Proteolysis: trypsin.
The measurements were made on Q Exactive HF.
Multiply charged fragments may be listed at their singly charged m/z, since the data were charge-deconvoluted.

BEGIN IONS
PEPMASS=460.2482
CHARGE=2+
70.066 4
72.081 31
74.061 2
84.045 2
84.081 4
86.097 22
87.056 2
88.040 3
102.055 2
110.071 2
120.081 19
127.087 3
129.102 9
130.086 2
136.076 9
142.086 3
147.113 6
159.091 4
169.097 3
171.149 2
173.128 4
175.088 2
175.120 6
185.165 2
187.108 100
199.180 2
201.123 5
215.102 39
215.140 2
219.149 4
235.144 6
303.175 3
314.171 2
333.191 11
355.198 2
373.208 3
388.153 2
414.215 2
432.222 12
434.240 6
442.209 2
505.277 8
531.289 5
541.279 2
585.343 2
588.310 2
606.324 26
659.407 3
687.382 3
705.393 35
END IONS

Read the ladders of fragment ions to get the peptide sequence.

Taking the precursor at m/z 460.2482 with its charge of 2+, we get a neutral mass of 918.482 Da.

y ladder as read from the C-terminus, with water plus a proton (19.018) as the base:
y1 147.113: +128.095 = K
y2 333.191: +186.078 = W
y3 434.240: +101.049 = T
y4 505.277: +71.037 = A
y5 606.324: +101.047 = T
y6 705.393: +99.069 = V
Remainder from the last y ion to MH+: 214.10 = possibly D + V (order not shown)

Here is the b series, read from the N-terminus and starting from a proton (1.007):
b2 215.102: +214.095 = possibly D + V (order not shown)
b3 314.171: +99.069 = V

These steps get as far as [214.095]VTATWK, leaving the gaps open.

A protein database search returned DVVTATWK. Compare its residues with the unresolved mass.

DV accounts for the 214.095 gap (calc. 214.095).
Total: 918.481 Da calculated, 918.482 Da from the precursor.

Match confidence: near certain, 99%
Fragment ions:
187.108 a2
215.102 b2
705.393 y6
72.081 imm V
606.324 y5
333.191 y2
129.102 y1-H2O
505.277 y4
147.113 y1
434.240 y3
201.123 int. VT
159.091 imm W
84.081 imm K-NH3
173.128 int. VT-CO
88.040 a1
373.208 int. VTAT
687.382 y6-H2O
314.171 b3
130.086 y1-NH3
588.310 y5-H2O
74.061 imm T